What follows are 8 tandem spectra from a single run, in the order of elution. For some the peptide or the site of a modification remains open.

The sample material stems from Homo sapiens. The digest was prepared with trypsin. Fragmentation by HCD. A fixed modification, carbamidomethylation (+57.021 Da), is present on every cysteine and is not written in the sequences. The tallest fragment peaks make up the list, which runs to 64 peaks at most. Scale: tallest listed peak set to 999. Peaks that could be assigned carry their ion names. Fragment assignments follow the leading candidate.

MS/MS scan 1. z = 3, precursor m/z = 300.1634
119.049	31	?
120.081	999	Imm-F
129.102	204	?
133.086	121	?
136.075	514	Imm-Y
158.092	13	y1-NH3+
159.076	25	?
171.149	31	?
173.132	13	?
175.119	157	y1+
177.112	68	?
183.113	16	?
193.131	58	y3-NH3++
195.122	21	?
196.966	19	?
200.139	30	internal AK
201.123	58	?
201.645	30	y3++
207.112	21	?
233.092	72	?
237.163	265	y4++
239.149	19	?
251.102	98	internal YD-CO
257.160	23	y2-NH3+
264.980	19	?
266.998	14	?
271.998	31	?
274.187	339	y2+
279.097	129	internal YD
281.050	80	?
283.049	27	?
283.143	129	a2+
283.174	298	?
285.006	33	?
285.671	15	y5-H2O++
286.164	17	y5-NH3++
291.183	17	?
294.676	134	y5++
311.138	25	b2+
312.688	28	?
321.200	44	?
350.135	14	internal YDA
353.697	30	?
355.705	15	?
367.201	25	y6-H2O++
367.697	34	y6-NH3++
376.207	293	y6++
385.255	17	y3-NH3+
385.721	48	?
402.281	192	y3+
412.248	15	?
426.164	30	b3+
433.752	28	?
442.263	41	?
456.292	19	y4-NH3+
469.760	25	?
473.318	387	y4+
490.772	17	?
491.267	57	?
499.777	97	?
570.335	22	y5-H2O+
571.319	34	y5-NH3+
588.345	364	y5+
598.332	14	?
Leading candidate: FYDAKVR (secure, 99%)
Elemental formula: C42H63N11O11 | Measured neutral mass: 897.468 Da | Residues the ladder does not order: none

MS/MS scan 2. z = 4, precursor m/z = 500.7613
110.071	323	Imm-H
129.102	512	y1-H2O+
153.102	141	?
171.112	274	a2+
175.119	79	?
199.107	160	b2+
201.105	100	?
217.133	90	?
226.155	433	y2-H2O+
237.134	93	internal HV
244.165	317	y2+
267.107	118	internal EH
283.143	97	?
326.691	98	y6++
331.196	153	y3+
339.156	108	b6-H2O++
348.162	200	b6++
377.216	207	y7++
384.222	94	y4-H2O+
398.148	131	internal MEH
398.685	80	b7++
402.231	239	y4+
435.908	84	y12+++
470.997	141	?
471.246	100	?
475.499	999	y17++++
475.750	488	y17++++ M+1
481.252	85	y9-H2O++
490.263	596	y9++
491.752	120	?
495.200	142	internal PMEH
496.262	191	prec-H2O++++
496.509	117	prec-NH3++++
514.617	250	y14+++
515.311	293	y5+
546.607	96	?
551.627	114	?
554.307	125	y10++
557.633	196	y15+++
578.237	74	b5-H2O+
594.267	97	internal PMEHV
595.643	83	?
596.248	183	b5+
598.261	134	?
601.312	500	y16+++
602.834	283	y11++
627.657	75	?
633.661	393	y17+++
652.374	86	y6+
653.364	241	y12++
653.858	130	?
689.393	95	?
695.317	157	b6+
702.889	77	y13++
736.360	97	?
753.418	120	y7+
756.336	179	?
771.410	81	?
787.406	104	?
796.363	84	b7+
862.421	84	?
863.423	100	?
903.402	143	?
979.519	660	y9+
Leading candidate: TPMEHVTPKPETHLASPK (secure, 99%)
Elemental formula: C88H142N24O27S | Measured neutral mass: 1999.016 Da | Residues the ladder does not order: P10-E11, P17-K18

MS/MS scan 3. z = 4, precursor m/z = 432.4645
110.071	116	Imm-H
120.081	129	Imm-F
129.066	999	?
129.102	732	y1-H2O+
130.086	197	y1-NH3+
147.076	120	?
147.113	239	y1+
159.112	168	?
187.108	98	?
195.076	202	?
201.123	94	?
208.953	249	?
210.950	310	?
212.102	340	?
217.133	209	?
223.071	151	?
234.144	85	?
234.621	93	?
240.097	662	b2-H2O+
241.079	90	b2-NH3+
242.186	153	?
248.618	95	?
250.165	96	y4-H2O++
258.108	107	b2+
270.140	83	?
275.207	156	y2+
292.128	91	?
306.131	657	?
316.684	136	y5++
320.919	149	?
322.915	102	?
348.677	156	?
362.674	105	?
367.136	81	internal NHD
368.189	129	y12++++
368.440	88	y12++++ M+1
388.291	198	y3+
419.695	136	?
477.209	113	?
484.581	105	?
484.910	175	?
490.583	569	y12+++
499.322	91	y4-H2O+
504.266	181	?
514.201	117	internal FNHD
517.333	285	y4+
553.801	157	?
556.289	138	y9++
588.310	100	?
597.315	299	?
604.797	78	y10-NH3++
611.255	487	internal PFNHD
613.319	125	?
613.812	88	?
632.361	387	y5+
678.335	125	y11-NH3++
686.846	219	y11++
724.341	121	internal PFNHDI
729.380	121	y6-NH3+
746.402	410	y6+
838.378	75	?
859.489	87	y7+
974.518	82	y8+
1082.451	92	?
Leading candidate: EQPFNHDINN(+0.98)ELKK (secure, 99%)
Elemental formula: C75H115N21O26 | Measured neutral mass: 1725.829 Da | Residues the ladder does not order: E1-Q2, F4-N5

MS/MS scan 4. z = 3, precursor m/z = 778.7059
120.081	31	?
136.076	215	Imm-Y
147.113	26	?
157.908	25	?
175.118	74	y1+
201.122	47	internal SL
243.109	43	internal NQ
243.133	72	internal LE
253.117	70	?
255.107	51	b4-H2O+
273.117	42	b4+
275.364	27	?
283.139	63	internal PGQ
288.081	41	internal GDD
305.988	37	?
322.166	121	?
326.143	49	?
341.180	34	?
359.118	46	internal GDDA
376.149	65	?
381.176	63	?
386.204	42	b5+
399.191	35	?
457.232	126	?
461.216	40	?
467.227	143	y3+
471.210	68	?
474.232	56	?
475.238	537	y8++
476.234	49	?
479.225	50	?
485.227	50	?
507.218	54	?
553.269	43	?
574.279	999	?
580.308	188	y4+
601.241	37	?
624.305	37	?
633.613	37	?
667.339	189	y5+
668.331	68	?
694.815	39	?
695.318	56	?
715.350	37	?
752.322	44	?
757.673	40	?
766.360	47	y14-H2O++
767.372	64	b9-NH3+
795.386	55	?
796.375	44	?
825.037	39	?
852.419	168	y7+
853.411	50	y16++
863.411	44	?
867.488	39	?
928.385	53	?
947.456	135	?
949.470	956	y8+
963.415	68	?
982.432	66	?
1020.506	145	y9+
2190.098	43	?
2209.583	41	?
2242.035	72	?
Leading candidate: GGSALNQGVLEGDDAPGQSLYER with an M+1 precursor (probable, 90%)
Elemental formula: C97H153N29O38 | Measured neutral mass: 2333.096 Da (M+1 peak) | Residues the ladder does not order: G1-A4, N6-Q7, G8-D14, G17-Q18, Y21-E22

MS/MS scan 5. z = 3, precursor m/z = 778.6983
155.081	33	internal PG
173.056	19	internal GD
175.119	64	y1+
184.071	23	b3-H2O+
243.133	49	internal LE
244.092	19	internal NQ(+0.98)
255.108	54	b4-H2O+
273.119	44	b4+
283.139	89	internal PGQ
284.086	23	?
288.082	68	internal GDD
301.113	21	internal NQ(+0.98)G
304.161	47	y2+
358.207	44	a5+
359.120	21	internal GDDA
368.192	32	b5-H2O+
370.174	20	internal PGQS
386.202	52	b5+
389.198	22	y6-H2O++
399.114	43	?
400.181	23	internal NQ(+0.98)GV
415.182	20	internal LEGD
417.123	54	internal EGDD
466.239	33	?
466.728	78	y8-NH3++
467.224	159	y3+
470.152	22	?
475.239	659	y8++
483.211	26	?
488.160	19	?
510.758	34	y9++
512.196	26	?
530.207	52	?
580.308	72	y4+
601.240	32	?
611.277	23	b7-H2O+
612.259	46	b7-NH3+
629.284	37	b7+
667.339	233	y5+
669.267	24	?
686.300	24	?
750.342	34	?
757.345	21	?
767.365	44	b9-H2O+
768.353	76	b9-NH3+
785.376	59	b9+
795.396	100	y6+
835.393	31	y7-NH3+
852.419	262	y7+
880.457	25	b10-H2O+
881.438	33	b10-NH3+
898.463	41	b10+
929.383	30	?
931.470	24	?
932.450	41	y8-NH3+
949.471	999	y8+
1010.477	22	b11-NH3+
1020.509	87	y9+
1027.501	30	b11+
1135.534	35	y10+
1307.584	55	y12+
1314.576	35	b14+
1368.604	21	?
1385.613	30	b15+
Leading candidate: GGSALNQ(+0.98)GVLEGDDAPGQSLYER (uncertain, 55%); or GGSALN(+0.98)QGVLEGDDAPGQSLYER (uncertain, 45%)
These differ only in where the modification sits.
Measured neutral mass: 2333.073 Da

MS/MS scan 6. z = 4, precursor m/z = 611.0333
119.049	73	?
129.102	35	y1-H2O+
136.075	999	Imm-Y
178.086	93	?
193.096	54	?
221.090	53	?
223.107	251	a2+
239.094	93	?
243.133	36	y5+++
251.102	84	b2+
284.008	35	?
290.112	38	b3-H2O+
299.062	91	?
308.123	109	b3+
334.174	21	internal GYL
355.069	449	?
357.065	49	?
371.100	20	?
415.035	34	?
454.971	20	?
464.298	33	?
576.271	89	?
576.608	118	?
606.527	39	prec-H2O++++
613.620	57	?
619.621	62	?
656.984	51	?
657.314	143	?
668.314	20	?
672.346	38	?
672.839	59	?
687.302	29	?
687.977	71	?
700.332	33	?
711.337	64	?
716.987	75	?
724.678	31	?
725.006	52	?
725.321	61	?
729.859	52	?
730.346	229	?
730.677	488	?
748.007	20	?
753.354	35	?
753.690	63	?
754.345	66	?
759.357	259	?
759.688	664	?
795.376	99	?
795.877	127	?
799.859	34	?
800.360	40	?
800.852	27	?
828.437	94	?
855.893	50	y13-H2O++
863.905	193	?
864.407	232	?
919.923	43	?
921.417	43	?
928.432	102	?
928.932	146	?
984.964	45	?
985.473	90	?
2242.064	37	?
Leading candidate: YSGYLEHM(+15.99)DRPFDSNYFRK (uncertain, 60%); or anything else (uncertain, 40%)
Measured neutral mass: 2440.104 Da

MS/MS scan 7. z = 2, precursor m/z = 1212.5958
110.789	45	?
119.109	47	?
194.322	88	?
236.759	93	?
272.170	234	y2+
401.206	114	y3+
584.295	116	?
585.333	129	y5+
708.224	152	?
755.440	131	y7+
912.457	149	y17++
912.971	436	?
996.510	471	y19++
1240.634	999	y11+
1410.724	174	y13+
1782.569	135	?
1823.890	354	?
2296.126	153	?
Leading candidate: ESNTPAPSTQGLPDSWGIIAEPR with an M+1 precursor (probable, 90%)
Elemental formula: C105H163N29O37 | Measured neutral mass: 2423.177 Da (M+1 peak) | Residues the ladder does not order: E1-T4, P5-A6, P7-Q10, G11-L12, P13-W16, G17-I18, I19-A20, P22-R23

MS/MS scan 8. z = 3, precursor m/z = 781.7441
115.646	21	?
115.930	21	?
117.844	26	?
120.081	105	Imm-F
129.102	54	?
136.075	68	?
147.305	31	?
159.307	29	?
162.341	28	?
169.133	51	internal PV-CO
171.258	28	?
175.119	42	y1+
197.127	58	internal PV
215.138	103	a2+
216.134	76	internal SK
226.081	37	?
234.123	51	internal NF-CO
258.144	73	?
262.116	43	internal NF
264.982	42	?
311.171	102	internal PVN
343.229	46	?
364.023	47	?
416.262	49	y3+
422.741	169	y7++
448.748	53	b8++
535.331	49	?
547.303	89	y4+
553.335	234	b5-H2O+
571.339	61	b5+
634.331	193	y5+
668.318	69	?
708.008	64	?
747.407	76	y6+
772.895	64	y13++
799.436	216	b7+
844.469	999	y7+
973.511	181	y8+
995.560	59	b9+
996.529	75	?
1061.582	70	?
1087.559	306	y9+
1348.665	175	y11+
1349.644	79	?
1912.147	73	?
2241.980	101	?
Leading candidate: ELSKIPMPVNFNEPLSMLQR (secure, 99%)
Elemental formula: C104H171N27O30S2 | Measured neutral mass: 2342.210 Da | Residues the ladder does not order: E1-I5, P6-M7, N10-F11, L18-Q19